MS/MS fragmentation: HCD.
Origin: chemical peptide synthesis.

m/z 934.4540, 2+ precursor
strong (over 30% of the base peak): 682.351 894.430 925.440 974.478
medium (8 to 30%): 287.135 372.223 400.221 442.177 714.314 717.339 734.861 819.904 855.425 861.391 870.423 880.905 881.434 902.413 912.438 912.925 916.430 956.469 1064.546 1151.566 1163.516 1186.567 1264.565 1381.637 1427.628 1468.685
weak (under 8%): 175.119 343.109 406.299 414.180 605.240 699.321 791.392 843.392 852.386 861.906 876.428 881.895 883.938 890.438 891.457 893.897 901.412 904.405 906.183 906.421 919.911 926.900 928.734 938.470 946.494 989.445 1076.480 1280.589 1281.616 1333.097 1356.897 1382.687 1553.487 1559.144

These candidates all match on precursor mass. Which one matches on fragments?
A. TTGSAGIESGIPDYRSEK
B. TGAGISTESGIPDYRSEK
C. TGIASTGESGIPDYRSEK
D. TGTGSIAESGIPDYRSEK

Candidate B.

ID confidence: near certain, 99%
Peak labels:
287.135	b4
372.223	a5
400.221	b5
682.351	y5
699.321	b8-H2O
717.339	b8
734.861	y13++
791.392	y14++
819.904	y15++
843.392	b10-H2O
852.386	b17-H2O++
855.425	y16++
861.391	b10
876.428	y7-H2O
883.938	y17++
894.430	y7
925.440	precursor-H2O++
956.469	b11-H2O
974.478	b11
1064.546	y9
1151.566	y10
1186.567	b13
1280.589	y11
1381.637	y12
1468.685	y13